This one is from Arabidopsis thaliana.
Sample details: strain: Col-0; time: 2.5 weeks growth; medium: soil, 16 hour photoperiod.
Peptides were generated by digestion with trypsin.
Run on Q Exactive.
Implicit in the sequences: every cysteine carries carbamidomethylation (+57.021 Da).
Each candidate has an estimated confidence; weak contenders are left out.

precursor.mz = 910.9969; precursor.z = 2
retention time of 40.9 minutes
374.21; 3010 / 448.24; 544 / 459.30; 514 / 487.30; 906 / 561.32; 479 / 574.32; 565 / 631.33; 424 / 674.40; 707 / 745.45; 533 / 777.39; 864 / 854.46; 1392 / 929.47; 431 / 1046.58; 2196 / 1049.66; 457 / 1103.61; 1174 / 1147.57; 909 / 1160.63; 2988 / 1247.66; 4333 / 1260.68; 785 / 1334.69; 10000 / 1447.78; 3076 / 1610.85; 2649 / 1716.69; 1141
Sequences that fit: {"LPYLSSGGPGFALLETAK": 0.99}
PTMs: none; Chemical formula: C85H133N19O25; Theoretical neutral mass: 1819.9720 Da; Error: +4.0 ppm; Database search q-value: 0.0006; Residues whose order the peaks leave open: P9-G10, E15-K18
Ion assignments: b3 374.21 | y4 448.24 | b4 487.30 | y5 561.32 | b5 574.32 | y6 674.40 | y7 745.45 | y17^2 854.46 | b10 929.47 | y10 1046.58 | y11 1103.61 | b12 1147.57 | y12 1160.63 | y13 1247.66 | b13 1260.68 | y14 1334.69 | y15 1447.78 | y16 1610.85